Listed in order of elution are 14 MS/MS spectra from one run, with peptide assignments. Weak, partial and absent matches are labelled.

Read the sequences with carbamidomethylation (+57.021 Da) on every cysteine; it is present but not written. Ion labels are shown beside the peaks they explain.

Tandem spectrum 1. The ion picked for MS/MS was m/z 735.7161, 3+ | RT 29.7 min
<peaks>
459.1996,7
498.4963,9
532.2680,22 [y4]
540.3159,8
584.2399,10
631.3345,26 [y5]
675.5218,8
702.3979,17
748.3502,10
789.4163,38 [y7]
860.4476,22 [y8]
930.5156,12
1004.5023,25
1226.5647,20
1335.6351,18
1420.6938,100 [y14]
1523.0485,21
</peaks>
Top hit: VVTELDKPSSSTTASAVELDR
ID confidence: very likely
Molecular formula: C92H157N25O37; Precursor error: +4.2 ppm; Explained intensity: 56%

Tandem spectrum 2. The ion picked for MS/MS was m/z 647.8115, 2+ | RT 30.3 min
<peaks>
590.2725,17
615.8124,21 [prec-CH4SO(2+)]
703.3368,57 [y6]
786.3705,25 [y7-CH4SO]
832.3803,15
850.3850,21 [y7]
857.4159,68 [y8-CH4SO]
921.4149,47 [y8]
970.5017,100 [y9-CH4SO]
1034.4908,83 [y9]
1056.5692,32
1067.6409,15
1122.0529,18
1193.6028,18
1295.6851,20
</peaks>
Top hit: LM[+15.9949]IAM[+15.9949]LNGDER
ID confidence: very likely
Molecular formula: C52H91N15O19S2; Precursor error: +2.1 ppm; Explained intensity: 76%

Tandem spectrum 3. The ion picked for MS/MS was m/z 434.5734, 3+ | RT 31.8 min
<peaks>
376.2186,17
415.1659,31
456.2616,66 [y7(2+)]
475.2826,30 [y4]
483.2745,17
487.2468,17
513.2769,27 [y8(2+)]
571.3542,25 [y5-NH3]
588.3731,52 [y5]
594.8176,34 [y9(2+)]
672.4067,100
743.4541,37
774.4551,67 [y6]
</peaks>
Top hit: IYNHWLTNIK
ID confidence: near certain
Molecular formula: C62H92N16O15; Precursor error: +4.3 ppm; Explained intensity: 58%

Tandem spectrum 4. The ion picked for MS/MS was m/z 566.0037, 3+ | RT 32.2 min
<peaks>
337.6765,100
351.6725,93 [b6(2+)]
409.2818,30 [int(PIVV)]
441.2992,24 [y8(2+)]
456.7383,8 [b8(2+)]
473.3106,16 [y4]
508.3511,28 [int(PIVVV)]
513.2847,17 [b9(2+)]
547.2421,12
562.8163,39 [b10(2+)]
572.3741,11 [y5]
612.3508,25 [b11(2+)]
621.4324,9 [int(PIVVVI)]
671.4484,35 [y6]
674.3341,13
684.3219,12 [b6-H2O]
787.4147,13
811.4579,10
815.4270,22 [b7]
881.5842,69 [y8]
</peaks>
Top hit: HAIQDHLPIVVVINK
ID confidence: very likely
Molecular formula: C78H130N22O20; Precursor error: +3.6 ppm; Explained intensity: 75%

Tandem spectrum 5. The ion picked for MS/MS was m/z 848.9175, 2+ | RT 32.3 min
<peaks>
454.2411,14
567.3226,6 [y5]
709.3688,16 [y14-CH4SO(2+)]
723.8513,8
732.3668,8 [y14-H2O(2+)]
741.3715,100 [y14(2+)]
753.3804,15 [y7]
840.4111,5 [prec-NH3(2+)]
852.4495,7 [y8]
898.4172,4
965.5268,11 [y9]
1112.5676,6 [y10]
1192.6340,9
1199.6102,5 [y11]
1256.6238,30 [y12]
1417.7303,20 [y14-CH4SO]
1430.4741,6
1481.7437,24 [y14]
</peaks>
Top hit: NTPQGSM[+15.9949]LVGEISYGK
ID confidence: near certain
Molecular formula: C72H117N19O26S; Precursor error: +3.9 ppm; Explained intensity: 86%

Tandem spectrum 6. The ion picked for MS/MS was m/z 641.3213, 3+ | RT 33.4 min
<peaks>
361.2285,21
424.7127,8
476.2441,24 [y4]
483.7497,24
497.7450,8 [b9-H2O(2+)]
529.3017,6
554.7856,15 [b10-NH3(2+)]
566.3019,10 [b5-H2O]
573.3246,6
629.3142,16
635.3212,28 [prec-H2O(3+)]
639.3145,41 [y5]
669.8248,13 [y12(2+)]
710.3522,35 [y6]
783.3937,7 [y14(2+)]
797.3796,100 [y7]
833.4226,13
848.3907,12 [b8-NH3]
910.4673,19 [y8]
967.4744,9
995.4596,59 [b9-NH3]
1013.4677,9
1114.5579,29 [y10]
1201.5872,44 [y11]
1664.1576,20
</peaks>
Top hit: QEVQVHSGFLSAYDSVR
ID confidence: near certain
Molecular formula: C84H128N24O28; Precursor error: +4.7 ppm; Explained intensity: 77%

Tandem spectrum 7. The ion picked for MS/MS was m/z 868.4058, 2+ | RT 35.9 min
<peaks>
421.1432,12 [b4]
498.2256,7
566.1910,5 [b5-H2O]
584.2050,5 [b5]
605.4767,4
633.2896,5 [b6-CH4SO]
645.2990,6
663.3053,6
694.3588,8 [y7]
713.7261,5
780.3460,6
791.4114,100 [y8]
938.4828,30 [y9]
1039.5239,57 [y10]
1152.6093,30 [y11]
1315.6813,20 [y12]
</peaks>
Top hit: M[+15.9949]SGEYLTFPGGGTQFK
ID confidence: very likely
Molecular formula: C78H114N18O25S; Precursor error: +2.7 ppm; Explained intensity: 89%

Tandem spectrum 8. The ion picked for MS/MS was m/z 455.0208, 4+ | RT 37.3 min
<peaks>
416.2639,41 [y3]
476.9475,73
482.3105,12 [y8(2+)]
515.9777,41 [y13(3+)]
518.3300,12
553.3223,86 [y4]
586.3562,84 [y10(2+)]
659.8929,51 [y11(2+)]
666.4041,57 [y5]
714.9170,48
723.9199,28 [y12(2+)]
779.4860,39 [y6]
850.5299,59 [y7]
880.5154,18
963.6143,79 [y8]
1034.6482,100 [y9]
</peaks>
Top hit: SALVQFHALALLHQIR
ID confidence: near certain
Molecular formula: C84H137N25O20; Precursor error: +3.8 ppm; Explained intensity: 82%

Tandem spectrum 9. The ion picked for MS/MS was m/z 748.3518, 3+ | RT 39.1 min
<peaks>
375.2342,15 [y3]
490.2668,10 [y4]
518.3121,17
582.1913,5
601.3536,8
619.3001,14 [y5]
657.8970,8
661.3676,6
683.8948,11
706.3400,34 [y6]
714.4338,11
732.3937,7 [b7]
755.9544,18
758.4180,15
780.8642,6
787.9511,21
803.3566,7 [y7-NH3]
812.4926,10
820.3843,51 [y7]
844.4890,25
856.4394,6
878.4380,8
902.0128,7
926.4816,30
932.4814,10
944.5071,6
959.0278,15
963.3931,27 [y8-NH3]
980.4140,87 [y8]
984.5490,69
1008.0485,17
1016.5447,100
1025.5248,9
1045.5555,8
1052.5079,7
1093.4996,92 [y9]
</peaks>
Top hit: VSAVLFDM[+15.9949]DGVLCNSEDLSR
ID confidence: very likely
Molecular formula: C93H151N25O35S2; Precursor error: +4.0 ppm; Explained intensity: 43%

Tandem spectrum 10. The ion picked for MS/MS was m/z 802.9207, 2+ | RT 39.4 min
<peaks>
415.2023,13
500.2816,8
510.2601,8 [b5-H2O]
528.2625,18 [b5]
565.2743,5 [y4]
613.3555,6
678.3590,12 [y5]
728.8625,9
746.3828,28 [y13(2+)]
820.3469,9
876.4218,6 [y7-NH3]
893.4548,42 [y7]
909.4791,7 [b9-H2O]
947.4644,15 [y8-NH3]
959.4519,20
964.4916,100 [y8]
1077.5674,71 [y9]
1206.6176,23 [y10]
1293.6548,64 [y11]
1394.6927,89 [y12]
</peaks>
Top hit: LPTSEIANTINEFR
ID confidence: near certain
Molecular formula: C70H113N19O24; Precursor error: +3.9 ppm; Explained intensity: 88%

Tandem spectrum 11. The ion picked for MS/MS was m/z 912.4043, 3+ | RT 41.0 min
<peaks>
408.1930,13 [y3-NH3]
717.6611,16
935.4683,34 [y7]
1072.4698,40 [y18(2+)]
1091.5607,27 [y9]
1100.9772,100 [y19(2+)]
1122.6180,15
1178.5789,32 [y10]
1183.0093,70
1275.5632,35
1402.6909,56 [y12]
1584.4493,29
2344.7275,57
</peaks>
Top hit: VSGGAYGGFCDFDSHSGVFSYLSYR
ID confidence: very likely
Molecular formula: C123H167N31O39S; Precursor error: +5.6 ppm; Explained intensity: 58%

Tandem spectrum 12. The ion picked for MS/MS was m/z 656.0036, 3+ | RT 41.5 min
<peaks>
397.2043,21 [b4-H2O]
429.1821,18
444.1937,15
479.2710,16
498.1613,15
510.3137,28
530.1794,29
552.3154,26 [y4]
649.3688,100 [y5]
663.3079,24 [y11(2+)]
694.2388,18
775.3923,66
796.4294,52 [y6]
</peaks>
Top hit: ALETILPSDDDFPYTIR
ID confidence: very likely
Molecular formula: C89H136N20O30; Precursor error: +8.1 ppm; Explained intensity: 52%

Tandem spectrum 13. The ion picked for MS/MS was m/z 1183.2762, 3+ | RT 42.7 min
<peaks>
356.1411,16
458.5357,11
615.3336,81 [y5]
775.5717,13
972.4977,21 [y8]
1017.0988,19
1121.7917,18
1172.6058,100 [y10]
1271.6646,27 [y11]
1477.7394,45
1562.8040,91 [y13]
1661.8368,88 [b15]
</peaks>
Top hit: FKELVDDLAM[+15.9949]QAVANPQVQYVSIEDIPEEIK
ID confidence: toss-up

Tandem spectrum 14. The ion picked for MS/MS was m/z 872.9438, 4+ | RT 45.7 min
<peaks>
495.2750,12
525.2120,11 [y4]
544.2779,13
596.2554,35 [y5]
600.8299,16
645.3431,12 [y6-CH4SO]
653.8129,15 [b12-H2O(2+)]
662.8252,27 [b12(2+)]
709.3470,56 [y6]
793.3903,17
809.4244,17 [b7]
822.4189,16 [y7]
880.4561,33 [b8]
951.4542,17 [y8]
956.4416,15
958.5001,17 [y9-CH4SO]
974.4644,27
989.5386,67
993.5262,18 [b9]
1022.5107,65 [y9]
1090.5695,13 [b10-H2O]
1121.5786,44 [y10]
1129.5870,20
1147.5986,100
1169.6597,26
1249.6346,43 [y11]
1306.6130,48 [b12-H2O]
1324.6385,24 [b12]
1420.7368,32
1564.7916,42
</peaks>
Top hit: ETHNLTLALDDTLFGGQVSNLQVAELLACM[+15.9949]AK
ID confidence: very likely
Molecular formula: C150H246N40O51S2; Precursor error: +3.8 ppm; Explained intensity: 57%

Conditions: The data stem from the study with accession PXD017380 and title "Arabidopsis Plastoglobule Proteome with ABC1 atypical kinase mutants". organism=Arabidopsis thaliana. Sample conditions: strain: Col-0; time: 2.5 weeks growth; medium: soil, 16 hour photoperiod. The digestion used trypsin. Data were collected on Q Exactive.